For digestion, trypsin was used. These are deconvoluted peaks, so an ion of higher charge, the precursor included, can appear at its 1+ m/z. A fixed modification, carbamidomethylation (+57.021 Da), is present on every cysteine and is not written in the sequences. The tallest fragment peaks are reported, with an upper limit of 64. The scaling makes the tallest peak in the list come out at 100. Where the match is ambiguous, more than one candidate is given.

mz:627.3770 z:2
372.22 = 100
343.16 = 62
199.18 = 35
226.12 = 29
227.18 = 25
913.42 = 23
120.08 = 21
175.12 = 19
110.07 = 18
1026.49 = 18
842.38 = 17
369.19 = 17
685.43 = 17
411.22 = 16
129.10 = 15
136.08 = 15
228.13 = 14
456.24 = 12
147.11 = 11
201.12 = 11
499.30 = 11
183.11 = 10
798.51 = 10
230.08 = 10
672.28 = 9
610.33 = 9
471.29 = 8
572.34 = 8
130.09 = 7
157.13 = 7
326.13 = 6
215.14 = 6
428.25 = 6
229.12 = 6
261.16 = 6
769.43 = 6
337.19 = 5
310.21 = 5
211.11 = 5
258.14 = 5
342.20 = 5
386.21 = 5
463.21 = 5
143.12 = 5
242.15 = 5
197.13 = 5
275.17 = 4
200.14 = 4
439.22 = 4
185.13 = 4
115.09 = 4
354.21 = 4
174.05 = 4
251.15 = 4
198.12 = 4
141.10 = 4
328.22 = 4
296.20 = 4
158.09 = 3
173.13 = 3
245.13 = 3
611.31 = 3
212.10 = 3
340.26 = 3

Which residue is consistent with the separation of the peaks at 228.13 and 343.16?
The two peaks differ by 115.03; this matches aspartate (D), residue mass 115.03.

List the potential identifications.
INDLIITVPQK (high, 99%)

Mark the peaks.
372.22 = y3, 343.16 = b3, 685.43 = y6, 129.10 = y1-H2O, 228.13 = b2, 456.24 = b4, 147.11 = y1, 798.51 = y7, 471.29 = y4, 572.34 = y5, 130.09 = y1-NH3, 326.13 = b3-NH3, 428.25 = a4, 310.21 = IIT-H2O internal, 211.11 = b2-NH3, 258.14 = y2-NH3, 342.20 = DLI internal, 275.17 = y2, 200.14 = a2, 439.22 = b4-NH3, 354.21 = y3-H2O, 328.22 = IIT internal, 340.26 = LII internal